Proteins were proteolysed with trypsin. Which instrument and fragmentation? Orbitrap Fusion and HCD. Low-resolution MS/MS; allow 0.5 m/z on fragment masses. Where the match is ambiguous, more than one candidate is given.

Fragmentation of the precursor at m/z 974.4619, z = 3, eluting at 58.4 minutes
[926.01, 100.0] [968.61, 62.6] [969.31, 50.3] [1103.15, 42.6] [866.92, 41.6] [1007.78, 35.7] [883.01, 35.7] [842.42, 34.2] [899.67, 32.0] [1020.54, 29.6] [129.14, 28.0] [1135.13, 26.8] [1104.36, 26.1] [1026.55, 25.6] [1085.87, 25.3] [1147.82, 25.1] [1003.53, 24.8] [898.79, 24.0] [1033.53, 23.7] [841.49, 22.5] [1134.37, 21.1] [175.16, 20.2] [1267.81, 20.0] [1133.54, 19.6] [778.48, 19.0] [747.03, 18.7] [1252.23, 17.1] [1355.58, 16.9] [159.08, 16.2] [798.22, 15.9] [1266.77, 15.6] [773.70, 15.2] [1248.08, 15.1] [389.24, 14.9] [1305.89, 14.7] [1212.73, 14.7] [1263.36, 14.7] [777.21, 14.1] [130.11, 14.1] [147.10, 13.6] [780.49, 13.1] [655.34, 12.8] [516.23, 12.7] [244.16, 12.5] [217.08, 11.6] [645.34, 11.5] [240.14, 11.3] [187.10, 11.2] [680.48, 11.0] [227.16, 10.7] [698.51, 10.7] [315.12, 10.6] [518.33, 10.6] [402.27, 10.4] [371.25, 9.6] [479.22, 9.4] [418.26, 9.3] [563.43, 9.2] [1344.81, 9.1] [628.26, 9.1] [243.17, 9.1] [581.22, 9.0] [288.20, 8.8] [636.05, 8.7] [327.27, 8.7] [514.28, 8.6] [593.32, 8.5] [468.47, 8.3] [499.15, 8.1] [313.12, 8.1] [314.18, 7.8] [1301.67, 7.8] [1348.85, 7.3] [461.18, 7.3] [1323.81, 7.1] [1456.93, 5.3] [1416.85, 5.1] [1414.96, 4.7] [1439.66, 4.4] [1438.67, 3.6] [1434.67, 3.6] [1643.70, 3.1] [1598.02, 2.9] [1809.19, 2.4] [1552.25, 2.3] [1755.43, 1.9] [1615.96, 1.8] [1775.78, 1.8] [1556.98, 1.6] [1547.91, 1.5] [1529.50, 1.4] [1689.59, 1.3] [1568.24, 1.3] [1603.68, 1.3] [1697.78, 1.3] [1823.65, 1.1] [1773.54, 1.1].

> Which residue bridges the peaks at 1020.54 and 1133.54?
For a gap of 113.00, the match is leucine or isoleucine (L/I), with residue mass 113.08.

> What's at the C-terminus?
Lysine (K)

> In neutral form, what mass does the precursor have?
Computed: 2920.364 Da. Method: (m/z − 1.00728) × 3.

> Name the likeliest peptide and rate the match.
(-17.03)-QFRTEMEDLMSSKDDVGKSVHELEK
Reliability: 0.99

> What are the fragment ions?
- y1, 147.10
- y3, 389.24
- y4, 518.33
- y5, 655.34
- y7, 841.49
- y9, 1026.55
- y10^2+, 563.43
- y12, 1355.58
- b4, 516.23
- b5, 645.34
- b8, 1020.54
- b9, 1133.54
- b12, 1438.67
- b15^2+, 898.79
- b20^2+, 1134.37
- b23^3+, 883.01
- b24^3+, 926.01
- y1-H2O, 129.14
- y3-H2O, 371.25
- b5-NH3, 628.26
- p-H2O^3+, 968.61

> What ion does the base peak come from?
The identity of the m/z 926.01 peak is b24^3+: the first 24 residues (QFRTEMEDLMSSKDDVGKSVHELE), charge 3+.

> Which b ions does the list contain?
b4, b5, b8, b9, b12, b15, b20, b23 and b24.